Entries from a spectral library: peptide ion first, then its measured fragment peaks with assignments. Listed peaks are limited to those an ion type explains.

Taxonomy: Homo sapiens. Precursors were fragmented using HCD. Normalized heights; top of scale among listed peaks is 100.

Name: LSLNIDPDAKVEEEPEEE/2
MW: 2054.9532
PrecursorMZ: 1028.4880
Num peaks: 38
102.0554 4 E immonium
173.1284 5 a2
183.1125 3 b2-H2O
199.1073 5 internal EP-CO
200.1392 9 internal AK
201.1231 13 b2
227.1022 23 internal EP
228.1339 22 internal LN
259.0921 23 y2-H2O
277.1028 10 y2
296.1966 15 b3-H2O
315.1659 10 internal SLN
341.2187 5 internal LNI
343.1612 7 internal NID
356.1445 24 internal EEP
400.2564 5 a4
410.2408 8 b4-H2O
411.2247 4 b4-NH3
428.2503 34 b4
456.2434 6 internal LNID
485.1871 12 y4-H2O
503.1981 100 y4
513.3391 10 a5
523.3224 4 b5-H2O
524.3088 7 b5-NH3
541.3340 17 b5
632.2395 7 y5
639.3379 3 b6-NH3
640.3320 5 internal PDAKVE
656.3617 22 b6
1117.4952 3 y9
1166.6372 5 b11
1188.5275 6 y10
1400.6045 38 y12
1424.7244 6 b13
1515.6281 21 y13
1553.7655 32 b14
1628.7063 5 y14
Confidence: 0.99

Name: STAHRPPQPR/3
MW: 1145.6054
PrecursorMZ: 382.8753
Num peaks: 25
110.0714 3 H immonium
145.0967 2 internal TA-CO
161.0921 11 a2
171.0766 10 b2-H2O
173.0920 1 internal TA
175.1189 1 y1
189.0864 10 b2
209.1027 3 internal AH
242.1125 2 b3-H2O
255.1439 3 y2-NH3
272.1713 4 y2
294.1656 2 internal HR
296.5036 23 y7+++
320.1829 25 y8+++
353.8638 12 y9+++
365.2009 2 internal AHR
367.2101 2 y6-NH3++
375.7218 15 y6++
376.8707 6 parent-H2O+++
435.7362 3 y7-NH3++
444.2506 51 y7++
479.7695 100 y8++
497.2849 2 y4
530.2915 11 y9++
594.3347 24 y5
Confidence: 0.99